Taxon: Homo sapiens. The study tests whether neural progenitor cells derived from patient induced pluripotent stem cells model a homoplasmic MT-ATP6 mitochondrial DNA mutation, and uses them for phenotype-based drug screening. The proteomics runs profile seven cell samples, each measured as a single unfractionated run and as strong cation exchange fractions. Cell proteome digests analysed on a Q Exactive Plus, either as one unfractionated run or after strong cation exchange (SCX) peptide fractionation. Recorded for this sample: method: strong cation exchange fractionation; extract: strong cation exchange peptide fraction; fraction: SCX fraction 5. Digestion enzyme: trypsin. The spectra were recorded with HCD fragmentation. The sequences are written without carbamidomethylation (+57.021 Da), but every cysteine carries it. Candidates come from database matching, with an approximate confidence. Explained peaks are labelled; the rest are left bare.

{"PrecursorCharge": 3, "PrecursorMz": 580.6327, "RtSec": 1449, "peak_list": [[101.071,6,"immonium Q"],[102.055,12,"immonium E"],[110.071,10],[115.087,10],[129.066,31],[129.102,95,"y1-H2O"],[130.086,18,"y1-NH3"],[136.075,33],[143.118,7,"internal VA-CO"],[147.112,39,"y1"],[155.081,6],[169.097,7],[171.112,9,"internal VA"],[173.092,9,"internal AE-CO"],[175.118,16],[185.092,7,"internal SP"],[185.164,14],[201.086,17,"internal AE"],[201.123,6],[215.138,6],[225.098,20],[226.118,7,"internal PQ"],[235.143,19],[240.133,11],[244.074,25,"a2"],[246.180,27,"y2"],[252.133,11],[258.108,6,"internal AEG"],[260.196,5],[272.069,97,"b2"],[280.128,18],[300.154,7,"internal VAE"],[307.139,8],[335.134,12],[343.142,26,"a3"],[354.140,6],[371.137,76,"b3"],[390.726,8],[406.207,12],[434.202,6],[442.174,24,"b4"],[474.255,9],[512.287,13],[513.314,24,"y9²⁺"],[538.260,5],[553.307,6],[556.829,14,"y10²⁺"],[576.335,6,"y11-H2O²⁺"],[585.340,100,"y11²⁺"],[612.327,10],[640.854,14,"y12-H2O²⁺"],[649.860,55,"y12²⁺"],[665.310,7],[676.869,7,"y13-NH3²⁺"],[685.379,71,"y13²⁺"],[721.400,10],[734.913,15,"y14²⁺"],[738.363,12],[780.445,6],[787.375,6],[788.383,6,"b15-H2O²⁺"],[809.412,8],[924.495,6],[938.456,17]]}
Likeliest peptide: (pyro)-QCVAEGSPQRVNGKVK [99%]
Chemical formula: C72H122N24O24S | Calculated monoisotopic mass: 1738.8785 Da | Mass error: -1.3 ppm | Bonds covered: 8 of 15 | Protein match: Nidogen-1 (NID1, P14543) | Residues: 424-439 | Taxon: Homo sapiens | Measured neutral mass: 1738.876 Da | Residues whose order the peaks leave open: Q1-C2, P8-K14